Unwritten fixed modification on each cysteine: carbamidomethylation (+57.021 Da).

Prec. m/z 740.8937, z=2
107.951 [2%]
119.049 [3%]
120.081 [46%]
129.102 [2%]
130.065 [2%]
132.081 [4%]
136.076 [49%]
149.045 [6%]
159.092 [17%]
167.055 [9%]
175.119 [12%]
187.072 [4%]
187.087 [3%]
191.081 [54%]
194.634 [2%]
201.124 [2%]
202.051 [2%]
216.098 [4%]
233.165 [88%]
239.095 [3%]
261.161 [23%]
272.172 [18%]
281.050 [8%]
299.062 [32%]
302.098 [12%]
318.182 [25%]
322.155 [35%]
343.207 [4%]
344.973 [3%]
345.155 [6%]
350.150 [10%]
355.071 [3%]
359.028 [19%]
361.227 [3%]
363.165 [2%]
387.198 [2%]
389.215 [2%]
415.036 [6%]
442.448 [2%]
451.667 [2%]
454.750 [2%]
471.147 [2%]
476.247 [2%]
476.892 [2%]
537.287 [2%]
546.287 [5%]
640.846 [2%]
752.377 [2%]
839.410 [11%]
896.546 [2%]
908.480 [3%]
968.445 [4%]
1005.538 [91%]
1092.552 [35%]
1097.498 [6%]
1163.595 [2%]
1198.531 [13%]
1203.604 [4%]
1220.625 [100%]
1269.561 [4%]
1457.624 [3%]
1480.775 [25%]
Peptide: FIGASPSFKEIER
Confidence: confident
Modified residues: none | Matched intensity: 55% | Cleavages seen: 7 of 12 | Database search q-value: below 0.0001 | Protein's organism: Nitrososphaera viennensis | Neutral mass: 1479.773 Da
Interpreted peaks: imm F 120.08, y1 175.12, internal GAS 216.10, a2 233.17, b2 261.16, b3 318.18, b4 389.22, y7++ 454.75, b5 476.25, y4 546.29, y7 908.48, y8 1005.54, y9 1092.55, y10 1163.60, y11-NH3 1203.60, y11 1220.63, prec 1480.78

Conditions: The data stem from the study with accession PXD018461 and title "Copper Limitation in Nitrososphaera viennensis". The specimen is from Nitrososphaera viennensis EN76. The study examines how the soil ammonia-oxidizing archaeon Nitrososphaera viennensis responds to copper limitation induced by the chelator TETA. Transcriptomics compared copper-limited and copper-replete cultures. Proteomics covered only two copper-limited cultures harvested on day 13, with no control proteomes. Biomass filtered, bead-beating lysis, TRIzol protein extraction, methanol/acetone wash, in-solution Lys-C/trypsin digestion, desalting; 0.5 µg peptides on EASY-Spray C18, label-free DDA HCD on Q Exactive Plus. Conditions of this sample: strain: EN76; material: cells; treatment: copper limitation (TETA chelator); time: 13 days; extract: TRIzol protein extract. Protease used: trypsin. Instrument = Q Exactive Plus. Charge deconvolution was applied to those fragments whose charge was readable.